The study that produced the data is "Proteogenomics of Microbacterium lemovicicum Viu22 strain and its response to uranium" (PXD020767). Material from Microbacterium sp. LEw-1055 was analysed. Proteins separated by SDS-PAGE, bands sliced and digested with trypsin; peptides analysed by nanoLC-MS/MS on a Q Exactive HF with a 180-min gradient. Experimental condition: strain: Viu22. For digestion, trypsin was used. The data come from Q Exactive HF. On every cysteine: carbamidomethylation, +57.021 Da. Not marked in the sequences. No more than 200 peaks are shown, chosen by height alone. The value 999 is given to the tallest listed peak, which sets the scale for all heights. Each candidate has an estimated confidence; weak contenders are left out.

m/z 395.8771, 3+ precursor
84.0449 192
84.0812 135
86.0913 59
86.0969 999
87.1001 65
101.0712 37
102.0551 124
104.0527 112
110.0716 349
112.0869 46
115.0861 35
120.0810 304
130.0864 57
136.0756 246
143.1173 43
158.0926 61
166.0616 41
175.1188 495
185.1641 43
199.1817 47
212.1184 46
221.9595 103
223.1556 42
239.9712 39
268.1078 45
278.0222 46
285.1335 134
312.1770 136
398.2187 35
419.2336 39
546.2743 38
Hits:
- FHLIEAYHR (99%)
Modified residues: none | Calculated mass: 1184.6091 Da | Precursor error: +0.3 ppm | Precursor neutral mass: 1184.609 Da
Fragment assignments: {"84.0449": "imm E-H2O", "86.0969": "imm L/I", "87.1001": "imm L/I isotope", "102.0551": "imm E", "110.0716": "imm H", "112.0869": "imm R-NH3", "120.0810": "imm F", "136.0756": "imm Y", "158.0926": "y1-NH3", "175.1188": "y1", "285.1335": "b2", "312.1770": "y2", "398.2187": "b3", "546.2743": "y4"}